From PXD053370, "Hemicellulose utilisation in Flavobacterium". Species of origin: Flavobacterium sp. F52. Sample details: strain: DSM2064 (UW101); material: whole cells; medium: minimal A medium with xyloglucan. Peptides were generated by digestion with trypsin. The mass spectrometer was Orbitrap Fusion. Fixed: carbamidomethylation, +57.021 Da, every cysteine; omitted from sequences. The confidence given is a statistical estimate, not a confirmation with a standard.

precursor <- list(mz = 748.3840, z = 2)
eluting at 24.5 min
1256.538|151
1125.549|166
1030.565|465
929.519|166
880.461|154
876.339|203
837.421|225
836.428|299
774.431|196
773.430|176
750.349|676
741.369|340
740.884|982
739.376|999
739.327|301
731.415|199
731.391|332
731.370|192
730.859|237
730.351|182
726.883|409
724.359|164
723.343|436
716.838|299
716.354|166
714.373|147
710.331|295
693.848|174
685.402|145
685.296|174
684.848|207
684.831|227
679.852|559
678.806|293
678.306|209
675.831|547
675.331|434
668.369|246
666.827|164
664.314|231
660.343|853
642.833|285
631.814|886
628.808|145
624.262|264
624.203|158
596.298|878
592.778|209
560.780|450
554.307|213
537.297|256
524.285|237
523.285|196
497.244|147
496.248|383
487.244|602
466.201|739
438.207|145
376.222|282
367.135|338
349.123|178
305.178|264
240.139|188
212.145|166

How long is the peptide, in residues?
The peptide is 14 residues long.

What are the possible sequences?
HNDVTGVIHFAASK (0.99)

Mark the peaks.
y3 = 305.18, b3-H2O = 349.12, b3 = 367.14, y4 = 376.22, a4 = 438.21, b4 = 466.20, b9++ = 487.24, y5 = 523.29, b10++ = 560.78, b11++ = 596.30, b6 = 624.26, b12++ = 631.81, y6 = 660.34, b13-NH3++ = 666.83, b13++ = 675.33, b13++ isotope = 675.83, y13++ = 679.85, b7 = 723.34, parent-H2O++ = 739.38, y7 = 773.43, b8 = 836.43, y9 = 929.52, y10 = 1030.57

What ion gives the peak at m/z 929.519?
m/z 929.519 = y9; the last 9 residues (GVIHFAASK), charge 1+.

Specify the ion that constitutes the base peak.
You are looking at parent-H2O++ at m/z 739.376, which corresponds to the whole peptide after loss of water.

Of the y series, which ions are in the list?
y3, y4, y5, y6, y7, y9, y10 and y13.